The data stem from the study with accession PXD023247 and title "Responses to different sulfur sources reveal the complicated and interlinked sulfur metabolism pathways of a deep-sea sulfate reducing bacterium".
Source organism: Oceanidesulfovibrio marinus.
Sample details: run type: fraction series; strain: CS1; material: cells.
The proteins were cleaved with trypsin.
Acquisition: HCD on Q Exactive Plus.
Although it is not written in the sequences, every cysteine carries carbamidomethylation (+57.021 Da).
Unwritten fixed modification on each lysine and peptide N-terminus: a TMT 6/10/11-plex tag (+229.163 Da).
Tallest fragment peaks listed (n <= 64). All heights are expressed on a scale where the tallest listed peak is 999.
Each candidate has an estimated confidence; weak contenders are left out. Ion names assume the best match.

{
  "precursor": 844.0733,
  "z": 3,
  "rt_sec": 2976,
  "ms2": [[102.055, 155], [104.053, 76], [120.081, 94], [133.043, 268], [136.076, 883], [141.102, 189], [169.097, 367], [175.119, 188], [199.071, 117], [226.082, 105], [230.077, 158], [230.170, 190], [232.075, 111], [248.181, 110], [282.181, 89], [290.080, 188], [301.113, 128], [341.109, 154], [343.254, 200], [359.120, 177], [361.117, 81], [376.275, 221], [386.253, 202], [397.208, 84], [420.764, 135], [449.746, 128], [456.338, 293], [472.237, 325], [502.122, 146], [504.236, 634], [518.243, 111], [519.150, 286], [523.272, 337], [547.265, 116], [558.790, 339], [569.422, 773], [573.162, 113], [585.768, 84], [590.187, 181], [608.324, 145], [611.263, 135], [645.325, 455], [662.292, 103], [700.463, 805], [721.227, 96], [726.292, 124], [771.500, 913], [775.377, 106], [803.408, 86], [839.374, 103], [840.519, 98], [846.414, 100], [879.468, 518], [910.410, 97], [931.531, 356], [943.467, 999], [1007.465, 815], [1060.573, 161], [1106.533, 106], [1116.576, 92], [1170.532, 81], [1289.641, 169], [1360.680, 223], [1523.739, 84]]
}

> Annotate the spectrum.
| m/z | ion |
|---|---|
| 943.467 | y9-CH4SO+ |
| 771.500 | b5+ |
| 136.076 | immonium Y |
| 1007.465 | y9+ |
| 700.463 | b4+ |
| 569.422 | b3+ |
| 504.236 | y9++ |
| 169.097 | PA internal |
| 931.531 | b6+ |
| 472.237 | y9-CH4SO++ |
| 456.338 | b2+ |
| 519.150 | CEND internal |
| 133.043 | immonium C(cam) |
| 1360.680 | b10+ |
| 343.254 | b1+ |
| 230.170 | whole tag |
| 141.102 | PA-CO internal |
| 175.119 | y1+ |
| 290.080 | CE internal |
| 359.120 | END internal |
| 1289.641 | b9+ |
| 1060.573 | b7+ |
| 230.077 | ND internal |
| 102.055 | immonium E |
| 341.109 | END-H2O internal |
| 611.263 | y5+ |
| 301.113 | NDA internal |
| 726.292 | y6+ |
| 547.265 | y5-CH4SO+ |
| 232.075 | AC internal |
| 775.377 | y7-CH4SO+ |
| 1106.533 | y10-CH4SO+ |
| 839.374 | y7+ |
| 662.292 | y6-CH4SO+ |
| 846.414 | y8-CH4SO+ |
| 910.410 | y8+ |
| 282.181 | PAL internal |
| 585.768 | y10++ |
| 1523.739 | b11+ |
| 397.208 | PALD internal |
| 1170.532 | y10+ |
| 361.117 | ACE internal |
| 104.053 | immonium M |

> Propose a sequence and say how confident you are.
1) ILIMACENDAYPALDM[+15.9949]AAM[+15.9949]R	0.99

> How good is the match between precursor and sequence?
Computed m/z 844.0719, giving +1.7 ppm error.

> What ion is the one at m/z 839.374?
What appears at m/z 839.374 is y7+, namely the last 7 residues (LDMAAMR), charge 1+.

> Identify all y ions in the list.
y1, y5, y6, y7, y8, y9 and y10.